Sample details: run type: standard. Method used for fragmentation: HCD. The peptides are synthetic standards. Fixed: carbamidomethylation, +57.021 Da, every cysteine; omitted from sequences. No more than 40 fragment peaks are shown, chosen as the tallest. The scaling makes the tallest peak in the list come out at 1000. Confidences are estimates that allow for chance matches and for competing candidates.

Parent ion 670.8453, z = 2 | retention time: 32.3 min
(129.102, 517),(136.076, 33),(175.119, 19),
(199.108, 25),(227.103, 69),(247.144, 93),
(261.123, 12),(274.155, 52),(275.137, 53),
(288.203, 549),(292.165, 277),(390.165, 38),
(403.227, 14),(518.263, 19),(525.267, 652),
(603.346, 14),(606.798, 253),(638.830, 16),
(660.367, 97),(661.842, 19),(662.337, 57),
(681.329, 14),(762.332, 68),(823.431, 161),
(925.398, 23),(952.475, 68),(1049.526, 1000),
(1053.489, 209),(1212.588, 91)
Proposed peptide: KYPEYGSLDLR [99%]
Modified residues: none; Molecular formula: C61H93N15O19; Error: -0.9 ppm; Cleavages seen: 9 of 10; Observed mass: 1339.676 Da
Matched peaks: 1049.53 y9+, 525.27 y9++, 288.20 y2+, 292.17 b2+, 606.80 y10++, 1053.49 b9+, 823.43 y7+, 660.37 y6+, 1212.59 y10+, 227.10 int PE, 952.48 y8+, 662.34 precursor-NH3++, 275.14 b2-NH3+, 274.16 b2-H2O+, 390.17 int YPE, 136.08 imm(Y), 199.11 int PE-CO, 518.26 b4+, 175.12 y1+, 661.84 precursor-H2O++, 681.33 b5+, 603.35 y5+, 403.23 y3+, 261.12 int YP